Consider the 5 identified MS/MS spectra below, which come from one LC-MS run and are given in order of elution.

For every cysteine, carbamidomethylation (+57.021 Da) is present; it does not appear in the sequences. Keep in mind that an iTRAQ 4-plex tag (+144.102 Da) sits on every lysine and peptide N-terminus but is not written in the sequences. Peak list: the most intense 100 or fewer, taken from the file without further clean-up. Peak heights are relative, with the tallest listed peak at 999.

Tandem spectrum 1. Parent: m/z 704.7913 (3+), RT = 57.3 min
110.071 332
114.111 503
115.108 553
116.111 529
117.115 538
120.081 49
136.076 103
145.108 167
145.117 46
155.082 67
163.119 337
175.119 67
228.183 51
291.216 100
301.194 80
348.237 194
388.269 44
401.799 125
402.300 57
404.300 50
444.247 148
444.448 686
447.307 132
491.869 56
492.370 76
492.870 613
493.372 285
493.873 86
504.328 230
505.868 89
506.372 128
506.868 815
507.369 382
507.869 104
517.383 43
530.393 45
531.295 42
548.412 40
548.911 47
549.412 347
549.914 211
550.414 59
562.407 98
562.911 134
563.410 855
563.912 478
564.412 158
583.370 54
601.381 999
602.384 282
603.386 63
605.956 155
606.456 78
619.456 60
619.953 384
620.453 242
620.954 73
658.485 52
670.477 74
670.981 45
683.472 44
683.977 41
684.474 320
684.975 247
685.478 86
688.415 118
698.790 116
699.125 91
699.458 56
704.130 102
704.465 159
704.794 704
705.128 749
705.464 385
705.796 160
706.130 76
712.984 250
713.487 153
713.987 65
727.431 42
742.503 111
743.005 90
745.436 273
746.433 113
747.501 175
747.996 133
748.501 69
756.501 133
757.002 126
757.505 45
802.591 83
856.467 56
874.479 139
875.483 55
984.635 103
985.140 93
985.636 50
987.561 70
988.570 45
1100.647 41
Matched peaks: 291.216 y1 | 348.237 y2 | 447.307 y3 | 504.328 y4 | 601.381 y5 | 301.194 y5 2+ | 688.415 y6 | 745.436 y7 | 874.479 y8 | 987.561 y9 | 1100.647 y10 | 530.393 b2 | 802.591 b3 | 401.799 b3 2+ | 506.868 b5 2+ | 563.410 b6 2+ | 619.953 b7 2+ | 684.474 b8 2+ | 712.984 b9 2+ | 756.501 b10 2+ | 727.431 y7-H2O | 856.467 y8-H2O | 747.501 b10-H2O 2+ | 698.790 precursor-H2O 3+ | 704.794 precursor 3+ | 155.082 internal PG | 145.108 tag ion | 114.111 tag reporter | 115.108 tag reporter | 116.111 tag reporter | 117.115 tag reporter | 402.300 b3 2+ 13C | 507.369 b5 2+ 13C | 507.869 b5 2+ 13C2 | 563.912 b6 2+ 13C | 564.412 b6 2+ 13C2 | 602.384 y5 13C | 603.386 y5 13C2 | 620.453 b7 2+ 13C | 620.954 b7 2+ 13C2 | 684.975 b8 2+ 13C | 685.478 b8 2+ 13C2 | 699.125 precursor-H2O 3+ 13C | 699.458 precursor-H2O 3+ 13C2 | 705.128 precursor 3+ 13C | 705.464 precursor 3+ 13C2 | 705.796 precursor 3+ 13C3 | 713.487 b9 2+ 13C | 713.987 b9 2+ 13C2 | 746.433 y7 13C | 747.996 b10-H2O 2+ 13C | 748.501 b10-H2O 2+ 13C2 | 757.002 b10 2+ 13C | 757.505 b10 2+ 13C2 | 875.483 y8 13C | 988.570 y9 13C
Leading candidate: LKKPILLEGSPGVGK
P(correct): 0.99
Chemical formula: C87[13C]12H174N22[15N]4O23
Monoisotopic mass: 2111.3529 Da
Protein: Midasin (MDN1, Q9NU22)
Location: 1745-1759

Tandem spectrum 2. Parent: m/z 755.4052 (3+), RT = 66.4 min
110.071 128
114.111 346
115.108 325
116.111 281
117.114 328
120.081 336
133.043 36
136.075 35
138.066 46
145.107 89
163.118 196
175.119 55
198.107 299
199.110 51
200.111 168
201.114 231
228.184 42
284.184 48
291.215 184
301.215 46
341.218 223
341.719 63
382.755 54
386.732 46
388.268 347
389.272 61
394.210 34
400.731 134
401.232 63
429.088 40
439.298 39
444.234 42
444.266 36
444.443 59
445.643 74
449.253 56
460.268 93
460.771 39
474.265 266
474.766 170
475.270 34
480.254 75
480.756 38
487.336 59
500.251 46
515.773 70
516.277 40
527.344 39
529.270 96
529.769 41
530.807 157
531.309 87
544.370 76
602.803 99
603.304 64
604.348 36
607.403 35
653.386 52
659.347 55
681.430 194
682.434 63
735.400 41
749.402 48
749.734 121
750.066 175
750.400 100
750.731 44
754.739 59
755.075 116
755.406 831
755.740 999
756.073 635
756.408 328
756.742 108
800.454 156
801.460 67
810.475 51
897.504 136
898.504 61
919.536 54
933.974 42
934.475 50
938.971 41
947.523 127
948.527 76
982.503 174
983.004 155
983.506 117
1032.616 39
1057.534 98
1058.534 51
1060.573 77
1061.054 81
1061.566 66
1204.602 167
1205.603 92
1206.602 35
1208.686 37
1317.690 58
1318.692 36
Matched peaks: 291.215 y1 | 388.268 y2 | 544.370 y3 | 681.430 y4 | 341.218 y4 2+ | 810.475 y5 | 897.504 y6 | 449.253 y6 2+ | 1057.534 y7 | 529.270 y7 2+ | 1204.602 y8 | 602.803 y8 2+ | 1317.690 y9 | 659.347 y9 2+ | 933.974 y14 2+ | 982.503 y15 2+ | 301.215 b1 | 653.386 b5 | 800.454 b6 | 400.731 b6 2+ | 947.523 b7 | 474.265 b7 2+ | 530.807 b8 2+ | 938.971 b14 2+ | 527.344 y3-NH3 | 919.536 a7 | 749.402 precursor-H2O 3+ | 749.734 precursor-NH3 3+ | 755.406 precursor 3+ | 500.251 internal PPSAF | 110.071 Imm-H | 120.081 Imm-F | 133.043 Imm-C(cam) | 145.107 tag ion | 114.111 tag reporter | 115.108 tag reporter | 116.111 tag reporter | 117.114 tag reporter | 341.719 y4 2+ 13C | 389.272 y2 13C | 401.232 b6 2+ 13C | 474.766 b7 2+ 13C | 475.270 b7 2+ 13C2 | 529.769 y7 2+ 13C | 531.309 b8 2+ 13C | 603.304 y8 2+ 13C | 682.434 y4 13C | 750.066 precursor-NH3 3+ 13C | 750.400 precursor-NH3 3+ 13C2 | 750.731 precursor-NH3 3+ 13C3 | 755.740 precursor 3+ 13C | 756.073 precursor 3+ 13C2 | 756.408 precursor 3+ 13C3 | 801.460 b6 13C | 898.504 y6 13C | 934.475 y14 2+ 13C | 948.527 b7 13C | 983.004 y15 2+ 13C | 983.506 y15 2+ 13C2 | 1058.534 y7 13C | 1205.603 y8 13C | 1206.602 y8 13C2 | 1318.692 y9 13C
Leading candidate: RPPSAFFLFCSEHRPK
P(correct): 0.99
Chemical formula: C99[13C]6H158N28[15N]2O24S
Monoisotopic mass: 2263.1928 Da
Protein: High mobility group protein B2 (HMGB2, P26583)
Location: 97-112

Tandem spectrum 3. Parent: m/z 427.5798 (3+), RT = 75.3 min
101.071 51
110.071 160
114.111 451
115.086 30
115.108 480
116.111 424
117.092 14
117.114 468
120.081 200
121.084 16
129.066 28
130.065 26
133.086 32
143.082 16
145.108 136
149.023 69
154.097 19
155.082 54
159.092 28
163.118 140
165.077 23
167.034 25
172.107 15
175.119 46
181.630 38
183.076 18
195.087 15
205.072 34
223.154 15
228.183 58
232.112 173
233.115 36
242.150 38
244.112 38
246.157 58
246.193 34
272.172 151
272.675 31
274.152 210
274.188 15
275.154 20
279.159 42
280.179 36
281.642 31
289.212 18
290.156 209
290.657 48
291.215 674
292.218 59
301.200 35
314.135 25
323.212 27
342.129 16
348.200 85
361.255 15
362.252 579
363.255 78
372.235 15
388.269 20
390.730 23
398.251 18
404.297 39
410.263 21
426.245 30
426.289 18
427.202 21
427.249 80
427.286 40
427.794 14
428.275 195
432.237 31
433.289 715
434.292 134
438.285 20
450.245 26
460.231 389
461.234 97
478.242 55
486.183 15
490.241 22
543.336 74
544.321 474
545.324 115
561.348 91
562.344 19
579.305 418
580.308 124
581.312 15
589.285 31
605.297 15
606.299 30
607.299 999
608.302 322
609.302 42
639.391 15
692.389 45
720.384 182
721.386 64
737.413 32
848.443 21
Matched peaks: 291.215 y1 | 362.252 y2 | 181.630 y2 2+ | 433.289 y3 | 561.348 y4 | 274.152 b1 | 460.231 b2 | 607.299 b3 | 720.384 b4 | 848.443 b5 | 274.188 y1-NH3 | 543.336 y4-H2O | 544.321 y4-NH3 | 589.285 b3-H2O | 246.157 a1 | 432.237 a2 | 579.305 a3 | 692.389 a4 | 115.086 internal AA-CO | 143.082 internal AA | 242.150 internal LQ | 101.071 Imm-Q | 120.081 Imm-F | 159.092 Imm-W | 145.108 tag ion | 114.111 tag reporter | 115.108 tag reporter | 116.111 tag reporter | 117.114 tag reporter | 121.084 Imm-F 13C | 275.154 b1 13C | 292.218 y1 13C | 363.255 y2 13C | 434.292 y3 13C | 461.234 b2 13C | 545.324 y4-NH3 13C | 562.344 y4 13C | 580.308 a3 13C | 581.312 a3 13C2 | 608.302 b3 13C | 609.302 b3 13C2 | 721.386 b4 13C
Leading candidate: EWFLQAAK
P(correct): 0.99
Chemical formula: C56[13C]6H93N13[15N]2O14
Monoisotopic mass: 1279.7168 Da
Protein: Glucose-6-phosphate isomerase (GPI, P06744)
Location: 227-234

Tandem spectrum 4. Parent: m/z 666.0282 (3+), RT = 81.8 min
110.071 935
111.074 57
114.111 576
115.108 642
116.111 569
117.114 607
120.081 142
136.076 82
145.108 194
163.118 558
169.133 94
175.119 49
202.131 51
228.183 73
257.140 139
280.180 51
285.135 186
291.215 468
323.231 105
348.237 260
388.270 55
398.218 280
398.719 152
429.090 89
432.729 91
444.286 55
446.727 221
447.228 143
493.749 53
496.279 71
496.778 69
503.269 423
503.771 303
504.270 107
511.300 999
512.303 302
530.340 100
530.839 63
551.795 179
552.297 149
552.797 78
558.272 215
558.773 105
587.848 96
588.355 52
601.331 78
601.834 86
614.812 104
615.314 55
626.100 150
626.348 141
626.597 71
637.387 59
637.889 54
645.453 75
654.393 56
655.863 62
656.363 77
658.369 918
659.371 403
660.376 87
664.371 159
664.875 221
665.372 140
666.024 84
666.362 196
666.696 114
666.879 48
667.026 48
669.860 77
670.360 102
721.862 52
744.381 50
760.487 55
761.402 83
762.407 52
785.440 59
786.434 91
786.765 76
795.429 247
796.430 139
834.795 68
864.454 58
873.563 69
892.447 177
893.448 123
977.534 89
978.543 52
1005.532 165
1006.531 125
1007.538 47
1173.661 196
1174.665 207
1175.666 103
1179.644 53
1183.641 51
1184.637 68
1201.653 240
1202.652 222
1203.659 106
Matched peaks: 291.215 y1 | 348.237 y2 | 511.300 y3 | 658.369 y4 | 795.429 y5 | 398.218 y5 2+ | 496.279 y7 2+ | 761.402 b5 | 892.447 b6 | 446.727 b6 2+ | 1005.532 b7 | 503.269 b7 2+ | 551.795 b8 2+ | 1201.653 b9 | 601.331 b9 2+ | 669.860 b10 2+ | 744.381 b5-NH3 | 1183.641 b9-H2O | 1184.637 b9-NH3 | 864.454 a6 | 977.534 a7 | 1173.661 a9 | 666.024 precursor 3+ | 257.140 internal HF-CO | 285.135 internal HF | 110.071 Imm-H | 120.081 Imm-F | 136.076 Imm-Y | 145.108 tag ion | 114.111 tag reporter | 115.108 tag reporter | 116.111 tag reporter | 117.114 tag reporter | 111.074 Imm-H 13C | 398.719 y5 2+ 13C | 447.228 b6 2+ 13C | 496.778 y7 2+ 13C | 503.771 b7 2+ 13C | 504.270 b7 2+ 13C2 | 512.303 y3 13C | 552.297 b8 2+ 13C | 552.797 b8 2+ 13C2 | 601.834 b9 2+ 13C | 659.371 y4 13C | 660.376 y4 13C2 | 666.362 precursor 3+ 13C | 666.696 precursor 3+ 13C2 | 667.026 precursor 3+ 13C3 | 670.360 b10 2+ 13C | 762.407 b5 13C | 796.430 y5 13C | 893.448 b6 13C | 978.543 a7 13C | 1006.531 b7 13C | 1007.538 b7 13C2 | 1174.665 a9 13C | 1175.666 a9 13C2 | 1202.652 b9 13C | 1203.659 b9 13C2
Leading candidate: SRPEFMLPVHFYGK
P(correct): 0.99
Chemical formula: C89[13C]6H142N22[15N]2O21S
Monoisotopic mass: 1995.0644 Da
Protein: Glycogen phosphorylase, liver form (PYGL, P06737)
Location: 193-206

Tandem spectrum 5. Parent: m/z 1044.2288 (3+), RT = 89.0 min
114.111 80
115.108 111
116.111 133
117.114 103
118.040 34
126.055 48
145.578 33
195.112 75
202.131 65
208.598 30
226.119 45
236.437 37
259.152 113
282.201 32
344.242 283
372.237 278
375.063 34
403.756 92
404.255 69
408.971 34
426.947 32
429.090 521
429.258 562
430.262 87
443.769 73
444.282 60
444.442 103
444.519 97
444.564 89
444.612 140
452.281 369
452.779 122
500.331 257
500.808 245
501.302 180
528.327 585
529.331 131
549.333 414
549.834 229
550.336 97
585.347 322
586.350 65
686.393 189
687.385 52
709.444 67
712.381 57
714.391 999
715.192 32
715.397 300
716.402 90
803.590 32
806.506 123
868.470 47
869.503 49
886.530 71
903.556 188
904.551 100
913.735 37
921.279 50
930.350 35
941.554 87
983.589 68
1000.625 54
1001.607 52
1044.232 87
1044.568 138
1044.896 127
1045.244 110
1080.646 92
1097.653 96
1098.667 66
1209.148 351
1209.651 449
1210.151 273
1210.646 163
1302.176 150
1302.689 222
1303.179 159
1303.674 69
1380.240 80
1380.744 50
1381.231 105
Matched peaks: 709.444 y6 | 806.506 y7 | 403.756 y7 2+ | 903.556 y8 | 452.281 y8 2+ | 1000.625 y9 | 500.808 y9 2+ | 1097.653 y10 | 549.333 y10 2+ | 1209.148 y26 2+ | 1302.176 y28 2+ | 1380.240 y30 2+ | 202.131 b1 | 259.152 b2 | 372.237 b3 | 429.258 b4 | 528.327 b5 | 585.347 b6 | 714.391 b7 | 868.470 b9 | 886.530 y8-NH3 | 443.769 y8-NH3 2+ | 983.589 y9-NH3 | 1080.646 y10-NH3 | 344.242 a3 | 500.331 a5 | 686.393 a7 | 1044.232 precursor 3+ | 195.112 internal PP | 226.119 internal PQ | 114.111 tag reporter | 115.108 tag reporter | 116.111 tag reporter | 117.114 tag reporter | 404.255 y7 2+ 13C | 430.262 b4 13C | 452.779 y8 2+ 13C | 501.302 y9 2+ 13C | 529.331 b5 13C | 549.834 y10 2+ 13C | 550.336 y10 2+ 13C2 | 586.350 b6 13C | 687.385 a7 13C | 715.397 b7 13C | 716.402 b7 13C2 | 904.551 y8 13C | 1044.568 precursor 3+ 13C | 1044.896 precursor 3+ 13C2 | 1045.244 precursor 3+ 13C3 | 1098.667 y10 13C | 1209.651 y26 2+ 13C | 1210.151 y26 2+ 13C2 | 1210.646 y26 2+ 13C3 | 1302.689 y28 2+ 13C | 1303.179 y28 2+ 13C2 | 1303.674 y28 2+ 13C3 | 1380.744 y30 2+ 13C | 1381.231 y30 2+ 13C2
Leading candidate: GGLGVGEPGPLGGGGSGGPQMGLPPPPPALRPR
P(correct): 0.90
Chemical formula: C135[13C]3H224N41[15N]O39S
Monoisotopic mass: 3129.6628 Da
Protein: PDZ domain-containing protein GIPC1 (GIPC1, O14908)
Location: 25-57

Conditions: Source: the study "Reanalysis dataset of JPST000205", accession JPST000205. Taxon: Homo sapiens. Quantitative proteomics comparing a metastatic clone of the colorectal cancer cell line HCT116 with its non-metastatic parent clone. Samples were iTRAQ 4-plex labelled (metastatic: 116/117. Recorded for this sample: strain: HCT116; material: cells; health: colorectal cancer; itraq mix: metastatic clone (116, 117) vs non-metastatic parent clone (114, 115). Digest: trypsin. Mass spectrometer: LTQ Orbitrap Velos.